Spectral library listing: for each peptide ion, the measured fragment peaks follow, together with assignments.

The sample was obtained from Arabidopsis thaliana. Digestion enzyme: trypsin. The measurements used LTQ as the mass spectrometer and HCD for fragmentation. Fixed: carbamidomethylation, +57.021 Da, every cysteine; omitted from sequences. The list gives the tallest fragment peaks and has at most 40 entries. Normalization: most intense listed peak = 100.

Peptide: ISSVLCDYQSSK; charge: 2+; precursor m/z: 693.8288
(120.081 24%)
(143.118 12%)
(171.113 11%)
(173.128 17%) a2
(175.118 12%)
(185.128 11%)
(201.123 17%) b2
(205.097 38%)
(232.140 33%)
(242.149 22%)
(270.144 25%) b3-H2O
(318.181 71%)
(321.176 10%) y3
(341.217 16%)
(344.142 14%)
(361.180 14%)
(361.225 17%)
(371.165 17%)
(389.217 39%)
(443.265 12%)
(449.213 16%)
(498.745 25%)
(499.247 25%)
(534.264 19%)
(534.767 24%)
(591.309 15%)
(604.267 27%)
(612.297 11%) y5
(619.817 15%)
(727.323 11%) y6
(741.326 54%)
(840.395 15%)
(860.422 11%)
(887.354 30%) y7
(897.415 100%)
(931.455 16%)
(996.484 39%)
(1000.438 30%) y8
(1067.521 22%)
(1068.520 23%)
Confidence in the match: 99%